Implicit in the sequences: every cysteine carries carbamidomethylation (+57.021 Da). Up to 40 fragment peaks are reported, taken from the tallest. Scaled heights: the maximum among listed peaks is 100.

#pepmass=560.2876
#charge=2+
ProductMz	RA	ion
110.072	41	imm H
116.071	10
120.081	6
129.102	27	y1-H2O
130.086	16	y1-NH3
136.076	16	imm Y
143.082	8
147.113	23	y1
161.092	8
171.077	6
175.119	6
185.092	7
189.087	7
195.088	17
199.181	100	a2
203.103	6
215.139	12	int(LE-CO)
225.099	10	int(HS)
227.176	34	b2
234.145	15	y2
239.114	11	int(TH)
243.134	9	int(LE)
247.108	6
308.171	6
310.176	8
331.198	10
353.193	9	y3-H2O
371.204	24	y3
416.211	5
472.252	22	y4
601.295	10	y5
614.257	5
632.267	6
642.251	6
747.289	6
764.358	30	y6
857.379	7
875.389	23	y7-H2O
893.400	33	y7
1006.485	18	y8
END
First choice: ILEYETHSK, 99%
Modifications: none; Elemental formula: C50H78N12O17; Precursor mass error: -0.1 ppm; Explained intensity: 77%; Backbone bonds with an ion: 8 of 8; Residues the ladder does not order: none

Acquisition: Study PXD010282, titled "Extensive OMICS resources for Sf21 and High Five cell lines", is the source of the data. The study covers Spodoptera frugiperda and Trichoplusia ni. Sample conditions: strain: Sf21; material: cells; extract: tryptic peptides, high pH reversed-phase prefractionated; method: MaxQuant Andromeda peak list, HCD FTMS. Proteins were cut into peptides with trypsin. Processing: isotope clusters collapsed and converted to charge 1; other peaks left as measured.